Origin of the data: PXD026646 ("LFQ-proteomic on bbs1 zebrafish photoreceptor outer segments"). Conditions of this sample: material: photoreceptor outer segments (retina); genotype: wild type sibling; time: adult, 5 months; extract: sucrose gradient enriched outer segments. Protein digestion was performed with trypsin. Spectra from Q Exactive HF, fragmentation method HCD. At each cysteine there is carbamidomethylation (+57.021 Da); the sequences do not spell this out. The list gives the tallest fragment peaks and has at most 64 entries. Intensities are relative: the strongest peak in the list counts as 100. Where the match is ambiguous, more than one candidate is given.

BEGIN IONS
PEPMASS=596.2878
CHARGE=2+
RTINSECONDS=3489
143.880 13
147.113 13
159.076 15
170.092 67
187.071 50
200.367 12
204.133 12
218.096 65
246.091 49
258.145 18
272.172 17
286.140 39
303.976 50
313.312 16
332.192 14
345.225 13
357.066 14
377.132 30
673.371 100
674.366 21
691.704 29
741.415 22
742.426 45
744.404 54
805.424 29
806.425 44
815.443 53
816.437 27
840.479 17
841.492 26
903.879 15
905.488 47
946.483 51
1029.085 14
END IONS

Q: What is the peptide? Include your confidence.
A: NMMAAPLMQGK, 0.99

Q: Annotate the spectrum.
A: 147.113 [y1]; 204.133 [y2]; 218.096 [a2]; 246.091 [b2]; 332.192 [y3]; 377.132 [b3]; 673.371 [y6]; 744.404 [y7]; 815.443 [y8]; 946.483 [y9]

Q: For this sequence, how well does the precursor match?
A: Computed m/z 596.2878, giving 0.0 ppm error.